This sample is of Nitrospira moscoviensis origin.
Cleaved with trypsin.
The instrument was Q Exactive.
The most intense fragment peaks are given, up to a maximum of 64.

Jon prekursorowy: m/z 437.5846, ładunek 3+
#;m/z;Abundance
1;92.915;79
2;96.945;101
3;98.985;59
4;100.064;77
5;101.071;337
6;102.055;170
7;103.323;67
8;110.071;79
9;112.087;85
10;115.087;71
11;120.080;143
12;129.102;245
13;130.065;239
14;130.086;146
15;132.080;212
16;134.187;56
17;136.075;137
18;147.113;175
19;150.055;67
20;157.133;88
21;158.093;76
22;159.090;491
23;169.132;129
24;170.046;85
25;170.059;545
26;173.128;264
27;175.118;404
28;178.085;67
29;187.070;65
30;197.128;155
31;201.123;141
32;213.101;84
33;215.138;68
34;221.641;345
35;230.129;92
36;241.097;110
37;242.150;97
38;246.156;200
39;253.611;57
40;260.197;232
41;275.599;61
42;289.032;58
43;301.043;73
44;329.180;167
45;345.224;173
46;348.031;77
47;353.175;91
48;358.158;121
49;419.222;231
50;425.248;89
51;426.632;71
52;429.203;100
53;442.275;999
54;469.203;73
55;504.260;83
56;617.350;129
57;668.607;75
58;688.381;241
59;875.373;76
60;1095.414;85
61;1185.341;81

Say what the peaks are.
y1 +R (175.12), y2 +A (246.16), y3 +V (345.22), y4++ +P (221.64), b2 +SL (201.12), b3 +Q (329.18), b4 +L (442.28), y1-NH3 (158.09), b4-NH3 (425.25), a2 (173.13), imm Q (101.07), imm E (102.06), imm R-NH3 (112.09)

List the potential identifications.
SLQLQGEIPVAR (firm)

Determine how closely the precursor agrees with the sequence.
Calculated m/z: 437.5857; error: -2.6 ppm.